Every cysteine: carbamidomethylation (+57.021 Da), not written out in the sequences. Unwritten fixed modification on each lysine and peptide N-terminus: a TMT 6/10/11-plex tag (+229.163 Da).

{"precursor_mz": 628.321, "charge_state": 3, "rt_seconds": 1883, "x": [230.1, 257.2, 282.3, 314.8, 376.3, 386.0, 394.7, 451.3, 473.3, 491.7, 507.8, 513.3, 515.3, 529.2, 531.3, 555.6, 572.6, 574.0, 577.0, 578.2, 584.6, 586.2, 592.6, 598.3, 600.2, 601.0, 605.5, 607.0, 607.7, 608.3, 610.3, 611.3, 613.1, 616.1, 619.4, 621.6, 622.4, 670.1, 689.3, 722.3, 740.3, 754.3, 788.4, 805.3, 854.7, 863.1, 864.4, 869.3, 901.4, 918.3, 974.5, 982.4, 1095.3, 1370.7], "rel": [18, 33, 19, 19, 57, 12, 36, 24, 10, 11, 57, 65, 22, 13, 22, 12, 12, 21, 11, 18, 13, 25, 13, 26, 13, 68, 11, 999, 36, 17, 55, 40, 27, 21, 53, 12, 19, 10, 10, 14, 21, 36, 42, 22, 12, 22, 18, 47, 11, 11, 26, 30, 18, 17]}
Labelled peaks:
y1 +K: 376.3
y2 +H: 513.3
y2^2: 257.2
y4 +CD: 788.4
y4^2: 394.7
y5^2 +L: 451.3
y6^2 +L: 507.8
b4: 740.3
b5 +E: 869.3
b6 +L: 982.4
y3-H2O: 610.3
b8-H2O^2: 619.4
Interpretation: M(+15.99)ESFELLCDHK
Match confidence: high
Calculated monoisotopic mass: 1881.9371 Da
Bond coverage: 6 of 10
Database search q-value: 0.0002

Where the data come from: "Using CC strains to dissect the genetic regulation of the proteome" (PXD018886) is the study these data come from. Organism: Mus musculus. Recorded for this sample: material: liver; strain: Collaborative Cross inbred strains (mixed); mixed: 10 Collaborative Cross mice of both sexes plus pooled reference channel. Proteins were cut into peptides with trypsin. Acquisition details: instrument Orbitrap Fusion Lumos, fragmentation CID. The fragment scans are low resolution (about ±0.5 m/z).